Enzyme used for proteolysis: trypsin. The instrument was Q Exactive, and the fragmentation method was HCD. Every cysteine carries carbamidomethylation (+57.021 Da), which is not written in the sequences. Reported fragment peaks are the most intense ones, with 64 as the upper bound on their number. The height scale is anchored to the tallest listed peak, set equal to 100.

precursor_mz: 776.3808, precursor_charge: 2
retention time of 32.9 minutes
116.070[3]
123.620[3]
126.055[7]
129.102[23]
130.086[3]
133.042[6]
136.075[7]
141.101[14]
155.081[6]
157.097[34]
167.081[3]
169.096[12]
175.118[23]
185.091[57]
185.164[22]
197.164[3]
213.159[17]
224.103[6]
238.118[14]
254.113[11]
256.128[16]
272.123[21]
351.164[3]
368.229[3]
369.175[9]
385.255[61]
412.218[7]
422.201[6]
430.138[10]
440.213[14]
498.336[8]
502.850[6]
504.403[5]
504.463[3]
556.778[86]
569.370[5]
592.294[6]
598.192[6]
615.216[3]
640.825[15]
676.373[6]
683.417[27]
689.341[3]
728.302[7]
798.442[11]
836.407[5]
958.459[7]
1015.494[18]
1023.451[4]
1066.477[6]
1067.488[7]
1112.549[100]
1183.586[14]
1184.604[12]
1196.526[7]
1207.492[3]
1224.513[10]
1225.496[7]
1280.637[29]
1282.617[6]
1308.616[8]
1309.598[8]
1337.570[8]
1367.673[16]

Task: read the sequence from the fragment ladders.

The precursor at m/z 776.3808 with charge 2+ has a neutral mass of 1550.747 Da.

y ions, from the C-terminus, starting at water plus a proton (19.018):
y1 175.118: +156.100 = R
y3 385.255: +210.137 = perhaps L/I + P (order unknown)
y4 498.336: +113.081 = L/I
y5 569.370: +71.034 = A
y6 683.417: +114.047 = N
y7 798.442: +115.025 = D
y9 1015.494: +217.052 = perhaps C(+57.02) + G (order unknown)
y10 1112.549: +97.055 = P
y11 1183.586: +71.037 = A
y12 1280.637: +97.051 = P
y13 1367.673: +87.036 = S
Remaining mass between the last y ion and MH+: 184.08 = perhaps P + S (order unknown)

b ladder, read from the N-terminal end, beginning with a proton (1.007):
b2 185.091: +184.084 = perhaps P + S (order unknown)
b3 272.123: +87.032 = S
b4 369.175: +97.052 = P
b5 440.213: +71.038 = A

That gives [184.084 Da]SPAP[217.052 Da]DNAL[210.137 Da]R; these steps do not settle the rest. Any L could be I.

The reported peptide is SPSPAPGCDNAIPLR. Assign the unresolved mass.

184.084 Da is SP, whose residues add up to 184.085.
217.052 Da is GC(cam), whose residues add up to 217.052.
210.137 Da is PL, whose residues add up to 210.137.
Its calculated mass is 1550.751 Da, and the precursor gives 1550.747.

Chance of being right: 99%
What each peak is: 133.042 is C(cam) immonium, 141.101 is internal-PA-CO, 155.081 is internal-PG, 157.097 is a(2), 167.081 is b(2)-H2O, 169.096 is internal-PA, 175.118 is y(1), 185.091 is b(2), 238.118 is internal-SPA-H2O, 254.113 is b(3)-H2O, 256.128 is internal-SPA, 272.123 is b(3), 351.164 is b(4)-H2O, 368.229 is y(3)-NH3, 369.175 is b(4), 385.255 is y(3), 412.218 is a(5), 422.201 is b(5)-H2O, 430.138 is internal-PGCD, 440.213 is b(5), 498.336 is y(4), 556.778 is y(10)++, 569.370 is y(5), 592.294 is y(11)++, 615.216 is internal-PGCDNA, 640.825 is y(12)++, 683.417 is y(6), 798.442 is y(7), 1015.494 is y(9), 1112.549 is y(10), 1183.586 is y(11), 1280.637 is y(12), 1367.673 is y(13)